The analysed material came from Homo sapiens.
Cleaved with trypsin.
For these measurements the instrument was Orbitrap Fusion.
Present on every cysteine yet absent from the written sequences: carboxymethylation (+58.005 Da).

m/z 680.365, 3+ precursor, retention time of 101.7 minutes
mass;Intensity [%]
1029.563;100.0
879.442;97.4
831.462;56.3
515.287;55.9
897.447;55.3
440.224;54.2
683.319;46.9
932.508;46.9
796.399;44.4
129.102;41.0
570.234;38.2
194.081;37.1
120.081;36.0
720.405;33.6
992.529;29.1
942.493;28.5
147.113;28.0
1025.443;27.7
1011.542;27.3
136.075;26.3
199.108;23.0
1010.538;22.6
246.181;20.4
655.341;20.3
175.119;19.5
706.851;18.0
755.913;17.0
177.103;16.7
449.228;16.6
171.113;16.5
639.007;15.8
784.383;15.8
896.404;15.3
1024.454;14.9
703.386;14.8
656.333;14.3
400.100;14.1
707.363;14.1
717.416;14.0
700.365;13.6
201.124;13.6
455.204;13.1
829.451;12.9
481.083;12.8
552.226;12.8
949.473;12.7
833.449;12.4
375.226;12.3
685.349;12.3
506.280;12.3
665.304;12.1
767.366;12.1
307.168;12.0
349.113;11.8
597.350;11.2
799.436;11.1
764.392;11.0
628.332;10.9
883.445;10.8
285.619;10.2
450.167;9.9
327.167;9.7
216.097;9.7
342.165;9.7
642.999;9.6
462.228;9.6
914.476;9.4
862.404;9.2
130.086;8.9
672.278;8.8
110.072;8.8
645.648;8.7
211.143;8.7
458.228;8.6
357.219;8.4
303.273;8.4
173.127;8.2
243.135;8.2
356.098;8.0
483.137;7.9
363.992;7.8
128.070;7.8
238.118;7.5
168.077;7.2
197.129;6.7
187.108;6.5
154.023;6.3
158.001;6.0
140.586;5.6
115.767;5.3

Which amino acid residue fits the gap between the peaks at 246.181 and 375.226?
The spacing comes out at 129.045. That corresponds to glutamate (E), residue mass 129.043.

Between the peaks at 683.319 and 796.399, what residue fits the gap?
The spacing comes out at 113.080. That corresponds to leucine or isoleucine (L/I), residue mass 113.084.

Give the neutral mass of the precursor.
2038.073 Da, which is the difference m/z − 1.00728 multiplied by 3.

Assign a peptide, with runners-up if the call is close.
PGYHDIITIPTGATNIEVK
Estimated confidence: high

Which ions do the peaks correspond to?
Imm-H 110.072; y1-18 129.102; y1-17 130.086; Imm-Y 136.075; y1 147.113; int(PT-28) 171.113; int(PT) 199.108; int(IP) 211.143; int(TN) 216.097; int(IE) 243.135; y2 246.181; b5^2+ 285.619; int(PTGA) 327.167; b6^2+ 342.165; y3-18 357.219; y3 375.226; b8-18^2+ 440.224; b8^2+ 449.228; b4 455.204; int(TNIE) 458.228; y10-18^2+ 506.280; y10^2+ 515.287; b5-18 552.226; b5 570.234; b6-18 665.304; b6 683.319; b7 796.399; y8 831.462; b8-18 879.442; b8 897.447; y9 932.508; b9-18 992.529; b9 1010.538; y10-18 1011.542; y10 1029.563

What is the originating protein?
A disintegrin and metalloproteinase with thrombospondin motifs 1 (ADAMTS1, Q9UHI8), residues 736 to 754.

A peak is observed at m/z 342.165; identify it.
Peak m/z 342.165 -> b6^2+: the first 6 residues (PGYHDI), charge 2+.

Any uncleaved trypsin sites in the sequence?
Zero missed sites.

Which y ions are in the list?
y1, y2, y3, y8, y9 and y10.